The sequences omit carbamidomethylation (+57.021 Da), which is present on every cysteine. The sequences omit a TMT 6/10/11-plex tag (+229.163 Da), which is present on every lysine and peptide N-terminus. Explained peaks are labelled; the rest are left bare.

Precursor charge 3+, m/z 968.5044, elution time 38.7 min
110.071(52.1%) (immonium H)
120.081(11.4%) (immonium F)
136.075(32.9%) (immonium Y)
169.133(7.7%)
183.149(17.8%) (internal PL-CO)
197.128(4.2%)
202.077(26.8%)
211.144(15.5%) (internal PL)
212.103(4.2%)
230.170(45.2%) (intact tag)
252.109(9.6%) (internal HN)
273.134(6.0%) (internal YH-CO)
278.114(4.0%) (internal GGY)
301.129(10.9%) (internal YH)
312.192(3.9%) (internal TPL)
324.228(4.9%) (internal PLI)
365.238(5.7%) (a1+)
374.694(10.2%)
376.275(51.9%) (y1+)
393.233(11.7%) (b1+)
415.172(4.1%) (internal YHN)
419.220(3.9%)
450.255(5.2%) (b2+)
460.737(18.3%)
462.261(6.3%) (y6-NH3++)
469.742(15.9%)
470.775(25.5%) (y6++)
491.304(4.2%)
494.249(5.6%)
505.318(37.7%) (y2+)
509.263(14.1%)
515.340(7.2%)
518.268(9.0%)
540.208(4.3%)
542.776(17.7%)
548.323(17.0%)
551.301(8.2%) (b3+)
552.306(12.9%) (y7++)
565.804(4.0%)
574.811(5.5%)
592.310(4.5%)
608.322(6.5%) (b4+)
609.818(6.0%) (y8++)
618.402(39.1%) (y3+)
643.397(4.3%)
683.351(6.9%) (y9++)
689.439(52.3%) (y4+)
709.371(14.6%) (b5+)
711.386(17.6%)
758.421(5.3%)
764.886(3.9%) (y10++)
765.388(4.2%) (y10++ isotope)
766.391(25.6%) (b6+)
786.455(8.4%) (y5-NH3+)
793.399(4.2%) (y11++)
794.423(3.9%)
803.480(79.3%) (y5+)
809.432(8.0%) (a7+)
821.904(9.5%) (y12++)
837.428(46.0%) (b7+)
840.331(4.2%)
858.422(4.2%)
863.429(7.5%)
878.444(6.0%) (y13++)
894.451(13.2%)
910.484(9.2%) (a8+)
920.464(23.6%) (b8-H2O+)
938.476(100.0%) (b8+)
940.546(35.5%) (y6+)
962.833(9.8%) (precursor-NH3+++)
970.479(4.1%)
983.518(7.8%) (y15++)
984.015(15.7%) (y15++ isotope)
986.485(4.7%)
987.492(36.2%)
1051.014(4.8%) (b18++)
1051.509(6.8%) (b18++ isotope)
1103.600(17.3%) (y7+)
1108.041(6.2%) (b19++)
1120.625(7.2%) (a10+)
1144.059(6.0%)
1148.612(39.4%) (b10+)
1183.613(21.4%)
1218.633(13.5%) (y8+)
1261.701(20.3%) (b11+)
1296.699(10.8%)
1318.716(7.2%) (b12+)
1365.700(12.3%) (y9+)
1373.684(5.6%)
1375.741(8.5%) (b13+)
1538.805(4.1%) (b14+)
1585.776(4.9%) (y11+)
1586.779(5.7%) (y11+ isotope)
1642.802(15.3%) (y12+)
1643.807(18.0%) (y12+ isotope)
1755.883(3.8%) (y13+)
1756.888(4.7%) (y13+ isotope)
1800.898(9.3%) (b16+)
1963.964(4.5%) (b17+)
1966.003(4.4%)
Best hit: YGTGTGATPLIGGYFDYHNALEK - firm
Precursor mass error: +0.2 ppm; Matched intensity: 77%; Backbone bonds with an ion: 21 of 22; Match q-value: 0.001; From protein: Aminotransferase class I/II-fold pyridoxal phosphate-dependent enzyme (EU348_21135, A0A411DT26); Protein positions: 94-116; Precursor neutral mass: 2902.491 Da

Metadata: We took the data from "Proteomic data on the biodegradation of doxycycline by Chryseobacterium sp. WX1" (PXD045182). Organism: Chryseobacterium sp. P567. Sample conditions: strain: WX1; material: cells; time: 24 h; medium: doxycycline degradation medium. The sample was digested using trypsin. Spectra were recorded on Orbitrap Exploris 480 using HCD fragmentation.